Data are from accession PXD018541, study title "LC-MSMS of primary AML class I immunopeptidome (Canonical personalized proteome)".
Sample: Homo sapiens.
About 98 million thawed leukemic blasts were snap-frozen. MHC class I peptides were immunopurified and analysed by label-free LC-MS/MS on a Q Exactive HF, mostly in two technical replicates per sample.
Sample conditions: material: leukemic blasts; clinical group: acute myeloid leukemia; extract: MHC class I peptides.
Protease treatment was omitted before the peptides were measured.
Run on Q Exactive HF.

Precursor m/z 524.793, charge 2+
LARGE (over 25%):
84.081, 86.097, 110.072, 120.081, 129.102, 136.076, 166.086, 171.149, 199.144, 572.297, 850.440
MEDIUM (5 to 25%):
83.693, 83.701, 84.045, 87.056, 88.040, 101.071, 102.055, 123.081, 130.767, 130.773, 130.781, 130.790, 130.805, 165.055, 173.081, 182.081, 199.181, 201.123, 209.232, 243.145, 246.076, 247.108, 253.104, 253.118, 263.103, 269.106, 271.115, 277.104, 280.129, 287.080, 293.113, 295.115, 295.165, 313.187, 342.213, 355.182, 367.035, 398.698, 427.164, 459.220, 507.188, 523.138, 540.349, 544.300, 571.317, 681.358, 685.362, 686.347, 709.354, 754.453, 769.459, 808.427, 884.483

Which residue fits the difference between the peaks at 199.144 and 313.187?
With a residue mass of 114.043, asparagine (N) matches the gap of 114.043.

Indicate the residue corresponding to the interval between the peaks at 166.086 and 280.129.
Peak-to-peak difference 114.043; matches asparagine (N), residue mass 114.043.

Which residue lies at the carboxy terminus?
Phenylalanine, written F.

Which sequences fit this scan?
VVNKVTQNF, 0.99

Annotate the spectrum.
166.09 is y1, 280.13 is y2, 850.44 is y7, 199.14 is b2, 313.19 is b3, 540.35 is b5, 769.46 is b7, 263.10 is y2-NH3, 171.15 is a2, 342.21 is internal VNK, 84.05 is immonium Q-NH3, 84.08 is immonium K-NH3, 87.06 is immonium N, 101.07 is immonium Q, 120.08 is immonium F

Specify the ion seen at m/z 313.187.
What appears at m/z 313.187 is b3, namely the first 3 residues (VVN), charge 1+.

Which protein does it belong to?
Nipped-B-like protein (NIPBL, Q6KC79), residues 2095 to 2103.

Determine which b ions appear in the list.
b2, b3, b5 and b7.